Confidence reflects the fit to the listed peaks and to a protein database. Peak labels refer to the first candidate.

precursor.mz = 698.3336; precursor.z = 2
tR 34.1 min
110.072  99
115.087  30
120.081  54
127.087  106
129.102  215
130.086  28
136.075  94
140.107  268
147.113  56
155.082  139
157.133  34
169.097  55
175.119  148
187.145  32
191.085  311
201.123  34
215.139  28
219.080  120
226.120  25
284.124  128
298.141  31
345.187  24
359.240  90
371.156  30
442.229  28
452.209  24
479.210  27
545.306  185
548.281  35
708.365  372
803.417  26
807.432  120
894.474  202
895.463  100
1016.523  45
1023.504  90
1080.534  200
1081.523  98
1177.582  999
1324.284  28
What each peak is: y1 +R 175.119; y2 +K(+56.03) 359.240; y4 +GE 545.306; y5 +Y 708.365; y6 +V 807.432; y7 +S 894.474; y8 +E 1023.504; y9 +G 1080.534; y10 +P 1177.582; b2 +M(+15.99)A 219.080; b2-64 155.082; a2 191.085; int AP 169.097; int APG 226.120; int PGE 284.124; int PGES 371.156; int ESVY 479.210; imm. Y 136.075
Likeliest peptide: M(+15.99)APGESVYGEK(+56.03)R
Est. probability: 0.90
Modifications: oxidation on M1 and propionylation on K11; Formula: C59H94N16O21S; Precursor error: +1.9 ppm; From protein: rRNA 2'-O-methyltransferase fibrillarin (NOP1, P15646); Position in protein: 111-122; Protein's organism: Saccharomyces cerevisiae; Measured neutral mass: 1394.653 Da

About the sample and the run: Origin (species): Saccharomyces cerevisiae. Protease for the digest: trypsin. MS instrument: Q Exactive HF.